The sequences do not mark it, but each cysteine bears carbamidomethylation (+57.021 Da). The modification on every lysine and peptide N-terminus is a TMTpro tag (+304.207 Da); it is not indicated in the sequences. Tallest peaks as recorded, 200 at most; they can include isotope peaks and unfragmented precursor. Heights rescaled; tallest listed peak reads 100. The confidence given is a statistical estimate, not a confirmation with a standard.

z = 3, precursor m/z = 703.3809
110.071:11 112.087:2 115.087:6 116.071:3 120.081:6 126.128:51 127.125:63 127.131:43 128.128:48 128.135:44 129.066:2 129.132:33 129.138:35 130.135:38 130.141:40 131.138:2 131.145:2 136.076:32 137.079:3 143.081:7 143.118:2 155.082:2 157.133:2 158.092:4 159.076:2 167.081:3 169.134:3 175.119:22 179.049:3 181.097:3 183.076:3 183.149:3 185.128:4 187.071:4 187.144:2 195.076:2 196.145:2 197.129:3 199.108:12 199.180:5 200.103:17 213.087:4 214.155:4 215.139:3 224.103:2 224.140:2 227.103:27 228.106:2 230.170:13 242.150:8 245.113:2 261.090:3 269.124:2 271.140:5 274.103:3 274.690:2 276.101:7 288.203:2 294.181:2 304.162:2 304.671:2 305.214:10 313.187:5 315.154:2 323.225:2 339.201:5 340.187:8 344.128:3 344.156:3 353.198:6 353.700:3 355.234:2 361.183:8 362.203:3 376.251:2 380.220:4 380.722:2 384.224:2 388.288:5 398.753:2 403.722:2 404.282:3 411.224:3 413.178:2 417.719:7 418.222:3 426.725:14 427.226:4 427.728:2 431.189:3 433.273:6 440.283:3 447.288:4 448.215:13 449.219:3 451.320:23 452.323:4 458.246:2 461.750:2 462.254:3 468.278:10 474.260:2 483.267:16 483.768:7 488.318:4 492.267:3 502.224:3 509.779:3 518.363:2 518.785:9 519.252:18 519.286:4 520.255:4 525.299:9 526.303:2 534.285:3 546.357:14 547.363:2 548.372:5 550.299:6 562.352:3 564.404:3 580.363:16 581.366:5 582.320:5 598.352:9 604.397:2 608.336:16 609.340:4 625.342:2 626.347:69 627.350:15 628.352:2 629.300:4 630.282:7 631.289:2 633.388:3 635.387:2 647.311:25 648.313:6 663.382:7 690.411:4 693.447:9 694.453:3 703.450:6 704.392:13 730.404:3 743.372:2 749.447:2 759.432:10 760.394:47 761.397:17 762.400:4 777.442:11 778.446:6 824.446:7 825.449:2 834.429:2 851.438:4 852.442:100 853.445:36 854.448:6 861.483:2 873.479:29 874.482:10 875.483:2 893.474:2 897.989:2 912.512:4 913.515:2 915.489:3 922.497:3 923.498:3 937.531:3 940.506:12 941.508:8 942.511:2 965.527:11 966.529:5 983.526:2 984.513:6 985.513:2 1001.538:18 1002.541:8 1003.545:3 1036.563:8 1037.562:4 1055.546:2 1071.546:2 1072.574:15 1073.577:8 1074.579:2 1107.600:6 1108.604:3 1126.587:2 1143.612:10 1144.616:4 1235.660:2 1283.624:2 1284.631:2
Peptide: YGTPELAAQIIQASGER [99%]
Mods: only the fixed ones | Calculated monoisotopic mass: 2107.1234 Da | Matched intensity: 73% | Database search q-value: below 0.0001 | Protein: Ligand of Numb protein X 2 (LNX2, Q8N448) | Protein's organism: Homo sapiens
Identified fragments:
852.442	b5
626.347	b3
127.125	reporter
126.128	reporter
128.128	reporter
760.394	y7
128.135	reporter
127.131	reporter
130.141	reporter
130.135	reporter
853.445	b5 isotope
129.138	reporter
129.132	reporter
136.076	imm. Y
873.479	y8
227.103	int. PE
647.311	y6
175.119	y1
1001.538	y9
519.252	y5
761.397	y7 isotope
200.103	int. AQ
608.336	b3-H2O
627.350	b3 isotope
1072.574	y10
448.215	y4
199.108	int. TP
965.527	b6
874.482	y8 isotope
468.278	b1
1143.612	y11
305.214	intact tag
525.299	b2
598.352	a3
242.150	int. QI
1073.577	y10 isotope
1002.541	y9 isotope
1036.563	b7
361.183	y3
340.187	int. PEL
824.446	a5
630.282	y6-NH3
143.081	int. AA
1107.600	b8
984.513	y9-NH3
648.313	y6 isotope
115.087	int. AA-CO
854.448	b5 2nd isotope
313.187	int. AQI
966.529	b6 isotope
271.140	int. AAQ
214.155	int. QI-CO
185.128	int. LA
609.340	b3-H2O isotope
1144.616	y11 isotope
158.092	y1-NH3
762.400	y7 2nd isotope
1037.562	b7 isotope
629.300	y6-H2O
520.255	y5 isotope
187.071	int. GE
431.189	y4-NH3
344.156	y3-NH3
137.079	imm. Y isotope
937.531	a6
274.103	int. SGE
502.224	y5-NH3
440.283	a1
411.224	int. PELA
1108.604	b8 isotope
449.219	y4 isotope
1003.545	y9 2nd isotope
492.267	y9-H2O++
181.097	y3++
875.483	y8 2nd isotope
1235.660	b9
985.513	y9-NH3 isotope
384.224	int. LAAQ
1074.579	y10 2nd isotope
631.289	y6-NH3 isotope
983.526	y9-H2O
355.234	int. QII
157.133	int. LA-CO
1055.546	y10-NH3
112.087	imm. R-NH3
834.429	b5-H2O
228.106	int. PE isotope
304.162	y2
825.449	a5 isotope
131.145	reporter
1126.587	y11-NH3
743.372	y7-NH3
159.076	int. GT
526.303	b2 isotope
315.154	y6-H2O++
131.138	reporter
628.352	b3 2nd isotope

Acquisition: Source species: Homo sapiens. Digestion enzyme: trypsin. Mass spectrometer Orbitrap Exploris 480, fragmentation HCD.